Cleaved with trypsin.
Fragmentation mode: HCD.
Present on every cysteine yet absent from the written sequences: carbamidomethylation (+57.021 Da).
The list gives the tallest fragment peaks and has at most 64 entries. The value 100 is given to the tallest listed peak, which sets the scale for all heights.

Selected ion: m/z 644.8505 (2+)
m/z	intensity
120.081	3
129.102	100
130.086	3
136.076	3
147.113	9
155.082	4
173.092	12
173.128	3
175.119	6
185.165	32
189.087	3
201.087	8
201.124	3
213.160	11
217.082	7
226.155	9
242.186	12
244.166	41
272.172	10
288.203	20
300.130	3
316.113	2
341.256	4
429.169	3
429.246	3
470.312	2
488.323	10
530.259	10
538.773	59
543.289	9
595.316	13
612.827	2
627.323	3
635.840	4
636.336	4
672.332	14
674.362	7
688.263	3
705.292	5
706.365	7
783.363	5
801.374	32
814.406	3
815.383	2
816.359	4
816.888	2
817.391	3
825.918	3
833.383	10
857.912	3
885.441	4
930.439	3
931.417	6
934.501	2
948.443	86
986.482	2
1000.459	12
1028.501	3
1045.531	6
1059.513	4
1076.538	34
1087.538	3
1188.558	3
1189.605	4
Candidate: VLKFEENGQPK
Estimated confidence: almost certain, 99%
Modified residues: none; Molecular formula: C58H93N15O18; Theoretical neutral mass: 1287.6823 Da; Precursor error: +3.2 ppm; Bonds covered: 9 of 10; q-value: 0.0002; Residues the ladder does not order: G8-Q9
Annotation:
120.081  Imm-F
129.102  y1-H2O
130.086  y1-NH3
147.113  y1
185.165  a2
213.160  b2
226.155  y2-H2O
242.186  LK internal
244.166  y2
300.130  NGQ internal
341.256  b3
429.246  y4
470.312  b4-H2O
488.323  b4
530.259  y9-NH3++
538.773  y9++
543.289  y5
595.316  y10++
635.840  prec-H2O++
636.336  prec-NH3++
672.332  y6
783.363  y7-H2O
801.374  y7
930.439  y8-H2O
931.417  y8-NH3
948.443  y8
1028.501  b9-NH3
1045.531  b9
1059.513  y9-NH3
1076.538  y9